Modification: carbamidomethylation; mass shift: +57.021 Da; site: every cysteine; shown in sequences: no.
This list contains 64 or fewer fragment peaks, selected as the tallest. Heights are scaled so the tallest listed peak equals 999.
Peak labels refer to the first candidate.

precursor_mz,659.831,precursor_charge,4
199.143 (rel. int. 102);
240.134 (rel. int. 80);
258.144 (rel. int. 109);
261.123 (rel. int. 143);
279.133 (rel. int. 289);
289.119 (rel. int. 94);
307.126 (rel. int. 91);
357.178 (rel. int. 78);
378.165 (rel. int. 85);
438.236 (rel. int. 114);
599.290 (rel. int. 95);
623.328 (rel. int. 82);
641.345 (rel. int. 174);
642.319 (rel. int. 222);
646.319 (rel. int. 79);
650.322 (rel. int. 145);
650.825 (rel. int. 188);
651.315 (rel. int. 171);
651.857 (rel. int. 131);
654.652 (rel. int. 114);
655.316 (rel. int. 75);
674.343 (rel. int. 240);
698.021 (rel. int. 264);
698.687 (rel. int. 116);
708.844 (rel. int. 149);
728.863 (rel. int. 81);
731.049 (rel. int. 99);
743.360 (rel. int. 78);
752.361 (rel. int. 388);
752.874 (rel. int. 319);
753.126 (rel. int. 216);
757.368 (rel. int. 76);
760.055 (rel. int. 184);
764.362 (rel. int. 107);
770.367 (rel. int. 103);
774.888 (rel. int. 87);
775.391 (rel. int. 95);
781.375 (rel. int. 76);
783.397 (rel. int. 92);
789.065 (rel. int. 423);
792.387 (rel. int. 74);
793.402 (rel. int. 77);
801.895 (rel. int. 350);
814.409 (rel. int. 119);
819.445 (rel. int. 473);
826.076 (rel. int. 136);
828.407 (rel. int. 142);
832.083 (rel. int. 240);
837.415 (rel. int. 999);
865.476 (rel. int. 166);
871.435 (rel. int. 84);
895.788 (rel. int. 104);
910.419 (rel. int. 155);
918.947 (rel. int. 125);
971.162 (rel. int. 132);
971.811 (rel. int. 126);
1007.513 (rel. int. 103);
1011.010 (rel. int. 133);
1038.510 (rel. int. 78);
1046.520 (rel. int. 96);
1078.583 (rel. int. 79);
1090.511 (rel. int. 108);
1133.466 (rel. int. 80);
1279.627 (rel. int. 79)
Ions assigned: y3 +YQK 438.236; y6 +VED 781.375; y7 +E 910.419; y8 +K 1038.510; y17++ 1011.010; y17+++ 674.343; y18++ +A 1046.520; y18+++ 698.021; y19+++ +V 731.049; y20+++ +S 760.055; y21+++ +S 789.065; y22+++ +E 832.083; y2-NH3 258.144; y11-H2O++ 646.319
Top candidate: AAESSVAPSREELLGTKEVEDYQK
Reliability: 90%
Molecular formula: C112H182N30O43 | Intensity explained: 23% | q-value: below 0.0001 | Source protein: Small ribosomal subunit protein mS35 (Mrps35, Q8BJZ4) | Residues: 268-291 | Residues the ladder does not order: P8-T16, V19-D21, Y22-K24

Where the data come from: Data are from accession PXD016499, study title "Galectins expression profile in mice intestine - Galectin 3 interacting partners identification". The specimen is from Mus musculus. Experimental condition: strain: C57BL/6; material: jejunum enterocytes. Proteins were subjected to digestion with trypsin. Method used for fragmentation: HCD.